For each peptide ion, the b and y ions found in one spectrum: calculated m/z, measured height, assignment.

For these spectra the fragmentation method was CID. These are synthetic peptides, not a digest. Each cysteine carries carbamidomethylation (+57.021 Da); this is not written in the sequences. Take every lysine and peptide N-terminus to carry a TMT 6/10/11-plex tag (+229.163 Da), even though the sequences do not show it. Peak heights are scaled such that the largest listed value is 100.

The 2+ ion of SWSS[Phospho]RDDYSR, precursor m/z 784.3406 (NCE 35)
- ion at 262.151, 1 "y(2)"
- ion at 317.202, 5 "b(1)"
- ion at 425.214, 100 "y(3)"
- ion at 457.210, 1 "b(5)++"
- ion at 489.687, 2 "y(7)++"
- ion at 503.282, 4 "b(2)"
- ion at 514.724, 3 "b(6)++"
- ion at 533.203, 2 "y(8)++"
- ion at 540.241, 87 "y(4)"
- ion at 572.237, 6 "b(7)++"
- ion at 590.314, 6 "b(3)"
- ion at 626.243, 4 "y(9)++"
- ion at 655.268, 18 "y(5)"
- ion at 697.285, 8 "b(9)++"
- ion at 757.312, 9 "b(4)"
- ion at 811.369, 9 "y(6)"
- ion at 913.413, 6 "b(5)"
- ion at 978.368, 3 "y(7)"
- ion at 1028.440, 44 "b(6)"
- ion at 1065.400, 6 "y(8)"
- ion at 1143.467, 50 "b(7)"
- ion at 1251.479, 5 "y(9)"
- ion at 1306.530, 1 "b(8)"
- ion at 1393.562, 2 "b(9)"

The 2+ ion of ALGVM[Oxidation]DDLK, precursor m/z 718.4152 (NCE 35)
- ion at 301.207, 22 "b(1)"
- ion at 376.276, 44 "y(1)"
- ion at 414.291, 22 "b(2)"
- ion at 471.313, 11 "b(3)"
- ion at 489.360, 100 "y(2)"
- ion at 570.381, 22 "b(4)"
- ion at 604.387, 56 "y(3)"
- ion at 832.444, 33 "b(6)"
- ion at 866.449, 11 "y(5)"
- ion at 947.471, 67 "b(7)"
- ion at 1022.539, 33 "y(7)"
- ion at 1060.555, 11 "b(8)"
- ion at 1135.623, 11 "y(8)"

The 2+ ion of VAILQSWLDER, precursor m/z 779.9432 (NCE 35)
- ion at 304.162, 77 "y(2)"
- ion at 400.276, 43 "b(2)"
- ion at 419.188, 4 "y(3)"
- ion at 513.360, 44 "b(3)"
- ion at 532.273, 3 "y(4)"
- ion at 615.828, 1 "y(10)++"
- ion at 626.444, 33 "b(4)"
- ion at 718.352, 8 "y(5)"
- ion at 754.502, 33 "b(5)"
- ion at 805.384, 18 "y(6)"
- ion at 841.534, 21 "b(6)"
- ion at 933.442, 14 "y(7)"
- ion at 1027.614, 10 "b(7)"
- ion at 1046.526, 34 "y(8)"
- ion at 1140.698, 13 "b(8)"
- ion at 1159.611, 32 "y(9)"
- ion at 1255.725, 100 "b(9)"
- ion at 1384.767, 12 "b(10)"

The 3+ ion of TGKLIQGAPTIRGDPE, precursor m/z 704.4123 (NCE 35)
- ion at 429.794, 60 "b(4)++"
- ion at 486.336, 60 "b(5)++"
- ion at 550.366, 100 "b(6)++"
- ion at 578.876, 60 "b(7)++"
- ion at 614.395, 80 "b(8)++"
- ion at 884.447, 40 "y(8)"
- ion at 934.062, 40 "b(14)++"
- ion at 1012.506, 20 "y(10)"

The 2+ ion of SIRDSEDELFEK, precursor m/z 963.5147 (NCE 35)
- ion at 317.202, 3 "b(1)"
- ion at 376.276, 20 "y(1)"
- ion at 430.286, 3 "b(2)"
- ion at 505.318, 10 "y(2)"
- ion at 516.762, 4 "b(7)++"
- ion at 569.795, 2 "y(7)++"
- ion at 581.283, 2 "b(8)++"
- ion at 586.387, 7 "b(3)"
- ion at 637.825, 2 "b(9)++"
- ion at 652.387, 14 "y(3)"
- ion at 701.414, 28 "b(4)"
- ion at 711.359, 3 "b(10)++"
- ion at 748.875, 2 "y(10)++"
- ion at 765.471, 20 "y(4)"
- ion at 775.880, 5 "b(11)++"
- ion at 788.446, 4 "b(5)"
- ion at 805.417, 5 "y(11)++"
- ion at 894.513, 80 "y(5)"
- ion at 917.489, 16 "b(6)"
- ion at 1009.540, 16 "y(6)"
- ion at 1032.516, 100 "b(7)"
- ion at 1138.583, 2 "y(7)"
- ion at 1161.558, 13 "b(8)"
- ion at 1225.615, 31 "y(8)"
- ion at 1274.643, 6 "b(9)"
- ion at 1340.642, 11 "y(9)"
- ion at 1421.711, 7 "b(10)"
- ion at 1550.754, 18 "b(11)"

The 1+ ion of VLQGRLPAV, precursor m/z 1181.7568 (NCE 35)
- ion at 329.239, 1 "b(1)"
- ion at 442.323, 17 "b(2)"
- ion at 555.361, 3 "y(5)"
- ion at 570.381, 29 "b(3)"
- ion at 612.383, 5 "y(6)"
- ion at 627.403, 14 "b(4)"
- ion at 740.441, 11 "y(7)"
- ion at 783.504, 100 "b(5)"
- ion at 853.525, 8 "y(8)"
- ion at 896.588, 38 "b(6)"
- ion at 993.641, 2 "b(7)"
- ion at 1064.678, 32 "b(8)"